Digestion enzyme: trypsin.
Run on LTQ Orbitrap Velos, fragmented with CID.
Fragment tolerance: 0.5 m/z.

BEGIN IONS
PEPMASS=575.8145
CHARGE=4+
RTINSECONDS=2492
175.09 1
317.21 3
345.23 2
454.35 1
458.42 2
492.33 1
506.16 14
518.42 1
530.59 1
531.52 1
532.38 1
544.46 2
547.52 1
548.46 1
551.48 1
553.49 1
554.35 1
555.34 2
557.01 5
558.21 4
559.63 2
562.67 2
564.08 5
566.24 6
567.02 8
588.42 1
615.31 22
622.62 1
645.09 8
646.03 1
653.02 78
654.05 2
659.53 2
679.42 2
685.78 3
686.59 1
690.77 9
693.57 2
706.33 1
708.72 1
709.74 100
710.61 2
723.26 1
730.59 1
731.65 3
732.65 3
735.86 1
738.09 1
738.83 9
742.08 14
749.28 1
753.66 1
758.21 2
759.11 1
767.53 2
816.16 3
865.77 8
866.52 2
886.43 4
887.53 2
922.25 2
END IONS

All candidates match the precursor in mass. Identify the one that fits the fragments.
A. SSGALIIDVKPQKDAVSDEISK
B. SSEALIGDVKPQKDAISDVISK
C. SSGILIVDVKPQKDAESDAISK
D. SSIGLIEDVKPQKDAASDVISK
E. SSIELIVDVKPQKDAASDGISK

C. Counting the matched b and y ions gives 8 for A, 6 for B, 20 for C, 11 for D and 8 for E.

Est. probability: 99%
Fragment ions: 709.74 -> y20+++; 653.02 -> y18+++; 615.31 -> y17+++; 506.16 -> y14+++; 738.83 -> y21+++; 690.77 -> y19+++; 865.77 -> y16++; 645.09 -> y12++; 816.16 -> y15++; 317.21 -> a4; 544.46 -> y15+++; 458.42 -> b5